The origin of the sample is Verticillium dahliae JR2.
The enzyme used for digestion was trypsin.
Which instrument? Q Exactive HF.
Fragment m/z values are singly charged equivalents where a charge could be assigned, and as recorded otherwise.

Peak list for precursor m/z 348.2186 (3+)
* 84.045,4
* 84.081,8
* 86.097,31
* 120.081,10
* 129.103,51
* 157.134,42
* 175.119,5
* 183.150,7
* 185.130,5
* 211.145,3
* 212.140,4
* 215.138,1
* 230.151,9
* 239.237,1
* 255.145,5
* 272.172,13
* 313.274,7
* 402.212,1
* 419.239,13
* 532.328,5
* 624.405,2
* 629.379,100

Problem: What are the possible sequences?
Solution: AITKPIFPR
Match probability: 99%

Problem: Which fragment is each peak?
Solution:
- 84.08: immonium K-NH3
- 86.10: immonium L/I
- 120.08: immonium F
- 157.13: a2
- 175.12: y1
- 183.15: int(PI-CO)
- 185.13: b2
- 211.15: int(PI)
- 212.14: int(TK-H2O)
- 215.14: int(IT)
- 230.15: int(TK)
- 255.15: y2-NH3
- 272.17: y2
- 402.21: y3-NH3
- 419.24: y3
- 532.33: y4
- 624.41: b6
- 629.38: y5